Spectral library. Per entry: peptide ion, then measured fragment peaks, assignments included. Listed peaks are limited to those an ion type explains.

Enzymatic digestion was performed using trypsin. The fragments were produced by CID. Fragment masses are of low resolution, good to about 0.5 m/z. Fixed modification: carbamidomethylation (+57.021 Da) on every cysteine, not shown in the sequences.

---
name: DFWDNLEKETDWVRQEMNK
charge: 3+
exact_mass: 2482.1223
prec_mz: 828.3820
mass: [787.4, 903.6, 960.6, 973.1, 1017.9, 1111.2, 1112.2, 1169.1]
rel_int: [29, 11, 14, 100, 14, 14, 14, 9]
ann: ["y(6)-H2O", "y(14) 2+", "y(15) 2+", "b(15)-H2O 2+", "y(16) 2+", "y(17) 2+", "b(17) 2+", "b(18) 2+"]
Confidence: 0.99